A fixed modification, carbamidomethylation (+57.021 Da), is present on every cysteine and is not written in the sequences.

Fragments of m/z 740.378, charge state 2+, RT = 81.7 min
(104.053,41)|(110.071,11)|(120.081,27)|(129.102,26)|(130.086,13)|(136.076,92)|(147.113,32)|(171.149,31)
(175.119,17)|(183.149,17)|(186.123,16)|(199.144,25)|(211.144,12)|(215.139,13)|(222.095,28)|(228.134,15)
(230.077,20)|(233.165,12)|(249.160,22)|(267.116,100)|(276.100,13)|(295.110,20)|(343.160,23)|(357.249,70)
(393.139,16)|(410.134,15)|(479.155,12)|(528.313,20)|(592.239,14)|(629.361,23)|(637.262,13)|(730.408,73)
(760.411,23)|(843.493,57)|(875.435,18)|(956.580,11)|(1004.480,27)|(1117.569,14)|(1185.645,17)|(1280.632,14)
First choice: MYDNLITTGNPLK
Confidence: almost certain
Modified residues: none | Monoisotopic mass: 1478.7439 Da | Bond coverage: 9 of 12
Annotated peaks:
(104.053,41) (imm M)|(110.071,11) (?)|(120.081,27) (?)|(129.102,26) (y1-H2O)|(130.086,13) (y1-NH3)|(136.076,92) (imm Y)|(147.113,32) (y1)|(171.149,31) (?)
(175.119,17) (?)|(183.149,17) (internal PL-CO)|(186.123,16) (?)|(199.144,25) (?)|(211.144,12) (internal PL)|(215.139,13) (internal IT)|(222.095,28) (?)|(228.134,15) (internal NL)
(230.077,20) (internal DN)|(233.165,12) (?)|(249.160,22) (?)|(267.116,100) (a2)|(276.100,13) (?)|(295.110,20) (b2)|(343.160,23) (internal DNL)|(357.249,70) (y3)
(393.139,16) (internal YDN)|(410.134,15) (b3)|(479.155,12) (?)|(528.313,20) (y5)|(592.239,14) (?)|(629.361,23) (y6)|(637.262,13) (b5)|(730.408,73) (y7)
(760.411,23) (?)|(843.493,57) (y8)|(875.435,18) (?)|(956.580,11) (y9)|(1004.480,27) (?)|(1117.569,14) (?)|(1185.645,17) (y11)|(1280.632,14) (?)

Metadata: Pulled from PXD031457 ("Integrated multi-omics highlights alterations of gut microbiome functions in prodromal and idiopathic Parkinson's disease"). Proteolysis: trypsin. Run on Q Exactive HF.